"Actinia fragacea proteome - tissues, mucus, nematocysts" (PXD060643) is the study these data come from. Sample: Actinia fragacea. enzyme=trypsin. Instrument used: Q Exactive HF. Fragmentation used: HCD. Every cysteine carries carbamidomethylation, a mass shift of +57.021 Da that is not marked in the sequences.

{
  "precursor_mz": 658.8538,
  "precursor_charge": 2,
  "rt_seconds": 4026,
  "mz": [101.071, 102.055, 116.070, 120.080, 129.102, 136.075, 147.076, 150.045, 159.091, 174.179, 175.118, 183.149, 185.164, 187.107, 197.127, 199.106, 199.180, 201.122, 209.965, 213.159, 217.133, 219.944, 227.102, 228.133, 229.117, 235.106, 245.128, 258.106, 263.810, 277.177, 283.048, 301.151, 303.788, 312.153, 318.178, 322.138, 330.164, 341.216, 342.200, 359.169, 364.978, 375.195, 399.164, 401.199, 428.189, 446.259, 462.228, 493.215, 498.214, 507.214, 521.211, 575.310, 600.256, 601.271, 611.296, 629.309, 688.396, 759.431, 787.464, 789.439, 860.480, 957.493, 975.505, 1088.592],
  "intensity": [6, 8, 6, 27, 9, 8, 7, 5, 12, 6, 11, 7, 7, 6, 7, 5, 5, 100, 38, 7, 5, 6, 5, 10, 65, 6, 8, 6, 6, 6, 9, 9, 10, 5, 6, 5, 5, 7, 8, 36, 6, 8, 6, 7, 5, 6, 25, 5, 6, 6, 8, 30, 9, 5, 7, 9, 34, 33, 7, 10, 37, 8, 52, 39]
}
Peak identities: y1+ = 175.12; y3+ = 375.20; y4+ = 462.23; y5+ = 575.31; y6+ = 688.40; y7+ = 759.43; y8+ = 860.48; y9+ = 975.51; y10+ = 1088.59; b2+ = 229.12; b3+ = 342.20; b6+ = 629.31; y9-H2O+ = 957.49; b6-H2O+ = 611.30; a2+ = 201.12; internal LDT-H2O = 312.15; internal LDT = 330.16; internal LDTA = 401.20; immonium E = 102.06
Peptide call: DILDTALLSAER
Est. probability: 0.99
Elemental formula: C56H97N15O21
Precursor error: -4.0 ppm
Explained intensity: 56%
Bond coverage: 9 of 11
Protein match: Uncharacterized protein LOC116293368 (LOC116293368, A0A6P8HNP7)
Position in protein: 337-348
Residues the ladder does not order: D1-I2, A10-E11